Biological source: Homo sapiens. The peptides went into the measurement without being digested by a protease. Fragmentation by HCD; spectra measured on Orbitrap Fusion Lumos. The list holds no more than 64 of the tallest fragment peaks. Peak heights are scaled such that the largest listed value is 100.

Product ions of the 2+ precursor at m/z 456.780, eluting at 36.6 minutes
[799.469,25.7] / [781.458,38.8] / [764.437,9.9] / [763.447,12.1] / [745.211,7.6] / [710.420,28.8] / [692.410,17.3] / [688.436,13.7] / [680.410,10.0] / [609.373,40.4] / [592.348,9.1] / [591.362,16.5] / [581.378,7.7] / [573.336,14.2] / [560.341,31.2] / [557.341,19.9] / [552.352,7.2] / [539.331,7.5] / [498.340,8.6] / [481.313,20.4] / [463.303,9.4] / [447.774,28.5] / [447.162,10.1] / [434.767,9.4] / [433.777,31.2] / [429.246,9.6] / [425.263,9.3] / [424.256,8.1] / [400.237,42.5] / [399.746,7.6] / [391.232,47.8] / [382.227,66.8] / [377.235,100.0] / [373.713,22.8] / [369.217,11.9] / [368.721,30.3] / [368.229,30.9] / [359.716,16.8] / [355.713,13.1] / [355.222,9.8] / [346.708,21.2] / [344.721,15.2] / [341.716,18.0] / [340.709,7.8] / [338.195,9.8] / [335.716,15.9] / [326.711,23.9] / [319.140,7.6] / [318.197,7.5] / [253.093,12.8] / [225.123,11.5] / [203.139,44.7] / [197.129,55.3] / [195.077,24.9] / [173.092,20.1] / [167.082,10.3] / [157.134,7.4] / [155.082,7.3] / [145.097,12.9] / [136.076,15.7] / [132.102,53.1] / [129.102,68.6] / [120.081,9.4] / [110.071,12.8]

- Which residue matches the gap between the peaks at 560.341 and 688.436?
  gap=128.095; residue=lysine (K); residue mass=128.095

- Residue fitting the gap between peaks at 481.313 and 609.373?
  Spacing 128.060 -> glutamine (Q), residue mass 128.059.

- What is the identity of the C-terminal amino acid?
  Leucine or isoleucine [L/I].

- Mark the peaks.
  y1 +L 132.102, y2 +A 203.139, y5 +KQT 560.341, y6 +K 688.436, y6^2 344.721, b2 +(pyro)-QI 225.123, b4 +KK 481.313, b5 +Q 609.373, b6 +T 710.420, b6^2 355.713, b7 +A 781.458, b7^2 391.232, y6-H2O^2 335.716, b4-H2O 463.303, b5-H2O 591.362, b5-NH3 592.348, b6-H2O 692.410, b6-H2O^2 346.708, b7-H2O 763.447, b7-NH3 764.437, b7-H2O^2 382.227, a2 197.129, a5 581.378, p-H2O^2 447.774, int(TA-CO) 145.097, int(TA-H2O) 155.082, int(TA) 173.092, int(KQTA) 429.246, int(IKKQ) 498.340

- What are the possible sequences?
  (pyro)-QIKKQTAL, 0.99

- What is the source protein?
  Albumin (ALB, P02768), residues 546 to 553 (other genes whose proteins hold it: 1).

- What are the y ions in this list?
  y1, y2, y5 and y6.

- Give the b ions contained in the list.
  b2, b4, b5, b6 and b7.

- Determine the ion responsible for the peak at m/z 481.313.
  Ion b4 is the peak at m/z 481.313: the first 4 residues (QIKK), charge 1+.